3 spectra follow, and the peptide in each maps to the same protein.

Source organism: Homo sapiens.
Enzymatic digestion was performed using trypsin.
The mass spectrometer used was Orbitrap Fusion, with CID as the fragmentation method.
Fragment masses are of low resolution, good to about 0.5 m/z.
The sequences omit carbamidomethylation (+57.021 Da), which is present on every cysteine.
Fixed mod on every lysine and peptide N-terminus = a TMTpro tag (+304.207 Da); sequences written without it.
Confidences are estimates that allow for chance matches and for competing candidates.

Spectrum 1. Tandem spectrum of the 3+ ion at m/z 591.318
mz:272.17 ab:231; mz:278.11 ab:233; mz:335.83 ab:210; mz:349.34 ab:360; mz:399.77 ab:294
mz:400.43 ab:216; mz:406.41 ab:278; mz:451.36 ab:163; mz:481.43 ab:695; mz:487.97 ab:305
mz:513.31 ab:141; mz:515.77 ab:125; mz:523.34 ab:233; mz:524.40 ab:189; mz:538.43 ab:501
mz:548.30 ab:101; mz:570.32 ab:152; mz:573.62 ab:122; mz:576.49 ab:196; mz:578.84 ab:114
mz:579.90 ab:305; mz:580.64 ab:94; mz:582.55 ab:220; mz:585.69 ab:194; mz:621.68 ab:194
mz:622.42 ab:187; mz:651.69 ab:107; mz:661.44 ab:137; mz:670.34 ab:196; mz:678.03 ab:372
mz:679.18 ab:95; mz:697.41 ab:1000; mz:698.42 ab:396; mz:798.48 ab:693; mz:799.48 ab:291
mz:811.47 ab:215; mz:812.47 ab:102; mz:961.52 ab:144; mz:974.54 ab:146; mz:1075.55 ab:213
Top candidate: FAFQYNPSLQPR
Estimated confidence: 99%
Fragment annotation:
mz,ion
272.17,y2
335.83,b3^2
349.34,y6^2
399.77,b4^2
406.41,y7^2
481.43,b5^2
487.97,y8^2
513.31,y4
523.34,b2
538.43,b6^2
585.69,parent-18^3
670.34,b3
678.03,b9-18^2
697.41,y6
698.42,y6+i
798.48,b4
811.47,y7
812.47,y7+i
961.52,b5
974.54,y8
1075.55,b6

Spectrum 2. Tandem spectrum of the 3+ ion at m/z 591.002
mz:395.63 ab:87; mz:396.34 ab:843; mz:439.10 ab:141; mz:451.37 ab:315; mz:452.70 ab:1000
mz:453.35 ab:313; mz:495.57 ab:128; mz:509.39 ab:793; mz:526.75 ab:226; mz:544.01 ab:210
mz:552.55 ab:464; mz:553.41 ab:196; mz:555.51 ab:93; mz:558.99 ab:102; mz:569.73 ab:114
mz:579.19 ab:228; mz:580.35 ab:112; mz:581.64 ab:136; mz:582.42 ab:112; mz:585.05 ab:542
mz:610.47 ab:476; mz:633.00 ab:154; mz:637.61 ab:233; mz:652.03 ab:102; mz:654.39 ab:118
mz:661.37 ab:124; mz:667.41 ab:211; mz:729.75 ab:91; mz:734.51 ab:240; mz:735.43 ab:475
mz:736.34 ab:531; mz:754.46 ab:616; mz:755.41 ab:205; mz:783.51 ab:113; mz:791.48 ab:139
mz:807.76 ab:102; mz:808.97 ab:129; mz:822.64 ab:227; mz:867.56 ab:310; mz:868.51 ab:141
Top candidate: SFDHLISDTK
Estimated confidence: 99%
Fragment annotation:
mz,ion
396.34,b4^2
451.37,y1
452.70,b5^2
509.39,b6^2
544.01,b7-18^2
552.55,y2
553.41,y2+i
585.05,parent-18^3
610.47,b8^2
652.03,b9-18^2
654.39,b3
667.41,y3
754.46,y4
755.41,y4+i
791.48,b4
867.56,y5
868.51,y5+i

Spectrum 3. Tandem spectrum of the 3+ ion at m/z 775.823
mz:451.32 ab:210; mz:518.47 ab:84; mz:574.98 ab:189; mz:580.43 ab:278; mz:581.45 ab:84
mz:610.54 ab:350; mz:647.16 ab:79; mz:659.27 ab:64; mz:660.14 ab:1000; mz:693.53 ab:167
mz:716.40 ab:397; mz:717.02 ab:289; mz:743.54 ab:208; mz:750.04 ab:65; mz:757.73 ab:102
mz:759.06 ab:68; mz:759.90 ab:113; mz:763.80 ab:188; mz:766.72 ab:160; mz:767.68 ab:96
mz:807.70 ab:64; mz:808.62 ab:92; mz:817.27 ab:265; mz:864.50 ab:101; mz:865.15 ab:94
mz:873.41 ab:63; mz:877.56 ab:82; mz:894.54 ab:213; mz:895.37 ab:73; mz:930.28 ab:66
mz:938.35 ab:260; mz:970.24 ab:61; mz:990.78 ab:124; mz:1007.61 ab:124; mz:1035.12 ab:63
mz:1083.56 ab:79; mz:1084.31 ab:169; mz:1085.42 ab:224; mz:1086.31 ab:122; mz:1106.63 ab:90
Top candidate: KVAQLAVINSLEK
Estimated confidence: 98%
Fragment annotation:
mz,ion
451.32,y1
518.47,b4^2
574.98,b5^2
580.43,y2
581.45,y2+i
610.54,b6^2
660.14,b7^2
693.53,y3
716.40,b8^2
808.62,a2
817.27,b10^2
894.54,y5
895.37,y5+i
938.35,b12^2
1007.61,y6
1106.63,y7

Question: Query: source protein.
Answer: Neurofibromin (NF1, P21359).